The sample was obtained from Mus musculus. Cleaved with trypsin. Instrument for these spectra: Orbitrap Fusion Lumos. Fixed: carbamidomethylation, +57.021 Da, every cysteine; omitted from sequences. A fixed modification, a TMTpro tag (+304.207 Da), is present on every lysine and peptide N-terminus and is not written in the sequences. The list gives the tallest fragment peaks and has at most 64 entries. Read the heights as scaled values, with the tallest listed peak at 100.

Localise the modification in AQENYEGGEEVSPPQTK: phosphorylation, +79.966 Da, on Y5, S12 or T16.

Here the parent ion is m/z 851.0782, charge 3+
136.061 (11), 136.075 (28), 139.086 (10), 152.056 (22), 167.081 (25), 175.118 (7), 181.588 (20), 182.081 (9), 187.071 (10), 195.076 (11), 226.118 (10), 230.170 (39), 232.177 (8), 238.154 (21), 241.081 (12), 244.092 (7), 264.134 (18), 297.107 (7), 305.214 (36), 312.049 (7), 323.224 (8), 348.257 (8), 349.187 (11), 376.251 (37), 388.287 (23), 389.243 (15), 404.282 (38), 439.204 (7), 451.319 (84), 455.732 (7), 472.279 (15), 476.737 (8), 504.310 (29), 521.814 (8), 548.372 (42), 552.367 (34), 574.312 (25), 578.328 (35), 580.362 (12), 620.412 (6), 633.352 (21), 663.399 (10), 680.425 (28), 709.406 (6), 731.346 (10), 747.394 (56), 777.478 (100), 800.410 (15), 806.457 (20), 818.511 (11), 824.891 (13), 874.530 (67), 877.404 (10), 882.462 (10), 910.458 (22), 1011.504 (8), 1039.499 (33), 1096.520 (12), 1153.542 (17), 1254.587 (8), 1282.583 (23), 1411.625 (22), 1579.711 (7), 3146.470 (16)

What is seen for y2 at 552.367, y4 at 777.478 and y5 at 874.530 fits S12 and does not fit T16. Judged by b6 at 1039.499, b9 at 1282.583 and b10 at 1411.625, the fit is to S12 and not to Y5. Result: site S12, AQENYEGGEEVS(ph)PPQTK.

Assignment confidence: very strong
Matched peaks: 451.319 = y1, 552.367 = y2, 680.425 = y3, 777.478 = y4, 389.243 = y4^2, 874.530 = y5, 376.251 = b1, 504.310 = b2, 633.352 = b3, 747.394 = b4, 910.458 = b5, 1039.499 = b6, 1096.520 = b7, 1153.542 = b8, 1282.583 = b9, 1411.625 = b10, 663.399 = y3-17, 472.279 = y6-98^2, 521.814 = y7-98^2, 1579.711 = b12-98, 348.257 = a1, 882.462 = a5, 1011.504 = a6, 1254.587 = a9, 187.071 = internal EG, 226.118 = internal PQ, 244.092 = internal EN, 136.075 = Imm-Y, 305.214 = tag ion